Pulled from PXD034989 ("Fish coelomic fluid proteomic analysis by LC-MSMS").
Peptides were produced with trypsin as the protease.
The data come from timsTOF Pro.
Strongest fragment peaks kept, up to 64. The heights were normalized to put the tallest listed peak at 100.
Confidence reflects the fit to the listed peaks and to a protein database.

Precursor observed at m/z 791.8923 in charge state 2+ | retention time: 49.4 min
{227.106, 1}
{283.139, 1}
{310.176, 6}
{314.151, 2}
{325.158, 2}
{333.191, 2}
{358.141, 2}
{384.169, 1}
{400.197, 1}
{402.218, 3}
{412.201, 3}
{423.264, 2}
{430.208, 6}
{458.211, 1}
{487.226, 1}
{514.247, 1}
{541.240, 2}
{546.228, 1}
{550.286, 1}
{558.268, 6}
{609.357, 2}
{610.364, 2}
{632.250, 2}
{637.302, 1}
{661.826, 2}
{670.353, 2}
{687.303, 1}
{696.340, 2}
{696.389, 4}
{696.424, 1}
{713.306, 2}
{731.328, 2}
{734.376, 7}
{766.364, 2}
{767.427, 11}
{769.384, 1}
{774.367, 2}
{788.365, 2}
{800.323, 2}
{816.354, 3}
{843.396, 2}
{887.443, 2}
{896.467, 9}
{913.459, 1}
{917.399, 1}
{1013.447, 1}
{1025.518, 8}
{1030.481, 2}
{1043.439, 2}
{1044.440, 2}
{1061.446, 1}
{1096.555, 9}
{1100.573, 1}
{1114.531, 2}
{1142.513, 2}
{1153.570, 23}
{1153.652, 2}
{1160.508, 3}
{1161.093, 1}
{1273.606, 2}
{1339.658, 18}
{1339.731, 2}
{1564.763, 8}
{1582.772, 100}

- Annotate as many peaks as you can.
  227.11 -> b2-NH3, 310.18 -> y2, 402.22 -> a3, 412.20 -> b3-H2O, 423.26 -> y3, 430.21 -> b3, 487.23 -> b4, 541.24 -> b5-NH3, 558.27 -> b5, 609.36 -> y5, 637.30 -> b12++, 661.83 -> y12-NH3++, 687.30 -> b6, 696.39 -> y6, 734.38 -> y13++, 767.43 -> y7, 816.35 -> b7, 896.47 -> y8, 1025.52 -> y9, 1043.44 -> b10-H2O, 1044.44 -> b10-NH3, 1061.45 -> b10, 1096.56 -> y10, 1142.51 -> b11-H2O, 1153.57 -> y11, 1160.51 -> b11, 1273.61 -> b12, 1339.66 -> y12, 1582.77 -> prec

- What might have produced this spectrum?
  {"DKWGAEEASSVLYK": "firm, 99%"}

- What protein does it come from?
  trypsin (CFI, A0A673W3Y2, Salmo trutta), residues 228 to 241.